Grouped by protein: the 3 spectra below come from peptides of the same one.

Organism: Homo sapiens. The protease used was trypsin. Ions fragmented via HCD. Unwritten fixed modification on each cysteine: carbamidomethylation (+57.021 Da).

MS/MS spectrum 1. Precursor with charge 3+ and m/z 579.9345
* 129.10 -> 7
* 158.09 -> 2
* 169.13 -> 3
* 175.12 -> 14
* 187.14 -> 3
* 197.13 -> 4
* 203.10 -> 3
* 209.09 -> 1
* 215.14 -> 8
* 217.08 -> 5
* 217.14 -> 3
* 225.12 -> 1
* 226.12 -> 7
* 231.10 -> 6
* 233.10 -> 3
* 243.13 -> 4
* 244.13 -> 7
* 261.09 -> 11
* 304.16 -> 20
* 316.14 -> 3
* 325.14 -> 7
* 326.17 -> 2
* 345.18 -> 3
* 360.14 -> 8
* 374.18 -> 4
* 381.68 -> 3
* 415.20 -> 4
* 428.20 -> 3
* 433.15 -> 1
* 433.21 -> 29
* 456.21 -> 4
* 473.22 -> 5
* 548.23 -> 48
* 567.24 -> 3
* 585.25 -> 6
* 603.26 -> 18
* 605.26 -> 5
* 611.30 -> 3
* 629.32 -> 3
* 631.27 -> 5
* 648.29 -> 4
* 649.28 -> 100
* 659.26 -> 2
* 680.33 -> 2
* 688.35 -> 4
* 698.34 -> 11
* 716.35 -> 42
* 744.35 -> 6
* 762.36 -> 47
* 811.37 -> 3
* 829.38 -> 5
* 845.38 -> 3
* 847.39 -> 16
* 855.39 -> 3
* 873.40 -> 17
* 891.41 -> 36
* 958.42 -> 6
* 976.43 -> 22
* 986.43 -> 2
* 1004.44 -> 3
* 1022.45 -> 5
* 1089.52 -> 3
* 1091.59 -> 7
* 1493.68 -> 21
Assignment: DKTEELMELTDEQ[+0.9840]R - 99%
Fragment annotation: 158.09 -> y(1)-17, 175.12 -> y(1), 187.14 -> int LT-28, 197.13 -> int LT-18, 203.10 -> int TE-28, 215.14 -> int LT, 217.08 -> int TD, 225.12 -> int EL-18, 226.12 -> b(2)-18, 231.10 -> int TE, 233.10 -> int ME-28, 243.13 -> int EL, 244.13 -> b(2), 261.09 -> int ME, 304.16 -> y(2), 316.14 -> y(5)-18^2, 325.14 -> y(5)^2, 345.18 -> b(3), 360.14 -> int TEE, 374.18 -> int ELM, 381.68 -> y(6)^2, 415.20 -> y(3)-18, 433.21 -> y(3), 456.21 -> b(4)-18, 473.22 -> int TEEL, 548.23 -> y(4), 585.25 -> b(5)-18, 603.26 -> b(5), 631.27 -> y(5)-18, 649.28 -> y(5), 688.35 -> a(6), 698.34 -> b(6)-18, 716.35 -> b(6), 744.35 -> y(6)-18, 762.36 -> y(6), 829.38 -> b(7)-18, 847.39 -> b(7), 873.40 -> y(7)-18, 891.41 -> y(7), 958.42 -> b(8)-18, 976.43 -> b(8), 1004.44 -> y(8)-18, 1022.45 -> y(8), 1089.52 -> b(9)

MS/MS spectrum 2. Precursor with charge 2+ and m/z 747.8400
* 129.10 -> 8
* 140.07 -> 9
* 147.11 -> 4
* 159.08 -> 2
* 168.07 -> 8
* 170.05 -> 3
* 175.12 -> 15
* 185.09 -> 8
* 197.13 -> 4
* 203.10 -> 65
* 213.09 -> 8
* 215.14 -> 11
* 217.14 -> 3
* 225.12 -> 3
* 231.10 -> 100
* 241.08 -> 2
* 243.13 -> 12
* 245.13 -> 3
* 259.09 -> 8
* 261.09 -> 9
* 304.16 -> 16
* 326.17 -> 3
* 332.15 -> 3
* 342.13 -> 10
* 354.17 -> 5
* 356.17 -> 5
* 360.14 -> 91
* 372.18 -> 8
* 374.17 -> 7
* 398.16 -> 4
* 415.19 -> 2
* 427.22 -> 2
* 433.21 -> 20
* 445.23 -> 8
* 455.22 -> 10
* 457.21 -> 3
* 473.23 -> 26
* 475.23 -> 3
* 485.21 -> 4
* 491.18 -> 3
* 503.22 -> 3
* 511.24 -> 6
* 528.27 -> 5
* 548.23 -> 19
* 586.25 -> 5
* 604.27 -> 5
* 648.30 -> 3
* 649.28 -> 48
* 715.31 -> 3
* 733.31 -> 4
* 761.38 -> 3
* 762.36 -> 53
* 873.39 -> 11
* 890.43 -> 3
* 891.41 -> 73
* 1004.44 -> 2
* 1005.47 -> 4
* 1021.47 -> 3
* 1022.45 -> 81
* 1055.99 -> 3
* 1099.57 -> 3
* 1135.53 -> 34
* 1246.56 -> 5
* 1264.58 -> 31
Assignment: TEELMELTDEQ[+0.9840]R - 99%
Fragment annotation: 175.12 -> y(1), 197.13 -> int LT-18, 203.10 -> a(2), 213.09 -> b(2)-18, 215.14 -> int LT, 217.14 -> int LM-28, 225.12 -> int EL-18, 231.10 -> b(2), 241.08 -> int EE-18, 243.13 -> int EL, 245.13 -> int LM, 259.09 -> int EE, 261.09 -> int ME, 304.16 -> y(2), 332.15 -> a(3), 342.13 -> b(3)-18, 354.17 -> int EEL-18, 356.17 -> int ELM-18, 360.14 -> b(3), 372.18 -> int EEL, 374.17 -> int ELM, 415.19 -> y(3)-18, 433.21 -> y(3), 445.23 -> a(4), 455.22 -> b(4)-18, 473.23 -> b(4), 475.23 -> int MELT, 503.22 -> y(8)-17^2, 548.23 -> y(4), 586.25 -> b(5)-18, 604.27 -> b(5), 649.28 -> y(5), 733.31 -> b(6), 762.36 -> y(6), 873.39 -> y(7)-18, 891.41 -> y(7), 1004.44 -> y(8)-18, 1022.45 -> y(8), 1135.53 -> y(9), 1246.56 -> y(10)-18, 1264.58 -> y(10)

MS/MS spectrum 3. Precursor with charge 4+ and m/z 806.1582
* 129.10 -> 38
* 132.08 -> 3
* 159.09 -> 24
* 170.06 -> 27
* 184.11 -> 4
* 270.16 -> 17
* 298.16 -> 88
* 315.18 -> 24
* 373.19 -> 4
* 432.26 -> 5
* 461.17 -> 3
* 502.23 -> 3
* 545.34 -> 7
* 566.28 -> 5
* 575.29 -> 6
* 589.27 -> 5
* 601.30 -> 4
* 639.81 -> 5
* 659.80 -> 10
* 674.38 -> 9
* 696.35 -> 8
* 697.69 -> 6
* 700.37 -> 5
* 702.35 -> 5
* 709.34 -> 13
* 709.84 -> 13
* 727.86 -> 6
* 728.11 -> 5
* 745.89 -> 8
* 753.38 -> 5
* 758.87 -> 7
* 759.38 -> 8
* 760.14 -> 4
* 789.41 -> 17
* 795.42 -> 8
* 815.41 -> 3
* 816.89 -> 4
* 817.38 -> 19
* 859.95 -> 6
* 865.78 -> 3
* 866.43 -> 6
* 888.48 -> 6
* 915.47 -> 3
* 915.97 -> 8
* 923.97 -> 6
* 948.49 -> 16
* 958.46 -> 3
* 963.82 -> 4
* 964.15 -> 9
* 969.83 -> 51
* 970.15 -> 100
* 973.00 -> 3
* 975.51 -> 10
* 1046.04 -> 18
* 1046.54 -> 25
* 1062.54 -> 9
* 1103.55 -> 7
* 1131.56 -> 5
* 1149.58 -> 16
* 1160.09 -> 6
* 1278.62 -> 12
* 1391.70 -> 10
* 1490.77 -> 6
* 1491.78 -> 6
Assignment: WKPSEM[+15.9949]KLDPFQEVVLESSSVDELREK - 99%
Fragment annotation: 129.10 -> y(1)-18, 159.09 -> immonium W, 298.16 -> b(2)-17, 315.18 -> b(2), 373.19 -> int PFQ, 432.26 -> y(3), 461.17 -> int PSEM[+15.9949], 502.23 -> int PFQE, 545.34 -> y(4), 566.28 -> b(9)^2, 575.29 -> y(10)^2, 589.27 -> int PSEM[+15.9949]K, 601.30 -> int PFQEV, 639.81 -> y(11)^2, 674.38 -> y(5), 696.35 -> y(12)^2, 697.69 -> y(18)^3, 700.37 -> int PFQEVV, 702.35 -> int PSEM[+15.9949]KL, 745.89 -> y(13)^2, 789.41 -> y(6), 795.42 -> y(14)^2, 816.89 -> b(13)^2, 859.95 -> y(15)^2, 866.43 -> b(14)^2, 888.48 -> y(7), 915.47 -> y(16)-17^2, 915.97 -> b(15)^2, 923.97 -> y(16)^2, 975.51 -> y(8), 1046.04 -> y(18)^2, 1046.54 -> y(18)^2 isotope, 1062.54 -> y(9), 1103.55 -> y(19)^2, 1131.56 -> b(9), 1149.58 -> y(10), 1160.09 -> y(20)^2, 1278.62 -> y(11), 1391.70 -> y(12), 1490.77 -> y(13), 1491.78 -> y(13) isotope

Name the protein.
Ubiquitin carboxyl-terminal hydrolase 47 (USP47, Q96K76).

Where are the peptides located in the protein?
WKPSEMKLDPFQEVVLESSSVDELREK (1232-1258), DKTEELMELTDEQR (1319-1332), TEELMELTDEQR (1321-1332).

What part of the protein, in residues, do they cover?
Out of 1375 residues, 41; that is 3%.